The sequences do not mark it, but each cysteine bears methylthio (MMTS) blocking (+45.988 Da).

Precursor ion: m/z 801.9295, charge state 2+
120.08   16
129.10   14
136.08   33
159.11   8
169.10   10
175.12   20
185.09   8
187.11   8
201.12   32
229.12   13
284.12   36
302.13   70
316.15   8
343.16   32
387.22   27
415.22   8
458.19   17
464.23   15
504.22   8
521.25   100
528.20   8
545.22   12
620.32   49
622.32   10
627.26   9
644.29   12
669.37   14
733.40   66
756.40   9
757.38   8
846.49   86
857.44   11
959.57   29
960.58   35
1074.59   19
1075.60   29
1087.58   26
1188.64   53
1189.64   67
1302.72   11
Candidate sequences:
  VSDINDIILVGGMTR (confident)
Theoretical neutral mass: 1601.8447 Da
Precursor error: -0.2 ppm
Explained intensity: 80%
Backbone bonds with an ion: 11 of 14
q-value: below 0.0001
Explained peaks:
ion	m/z
y5	521.25
y8	846.49
b3	302.13
y11 13C	1189.64
y7	733.40
y11	1188.64
y6	620.32
b3-H2O	284.12
y9 13C	960.58
internal-DIN	343.16
internal-DI-CO	201.12
y9	959.57
a4	387.22
y1	175.12
y10	1074.59
internal-DIND	458.19
y4	464.23
internal-DI	229.12
b6	644.29
b2-H2O	169.10
b6-NH3	627.26
a2	159.11
internal-SDI	316.15
b4	415.22
b2	187.11
y5-NH3	504.22

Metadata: For digestion, trypsin was used. The experiment used Q Exactive as its mass spectrometer.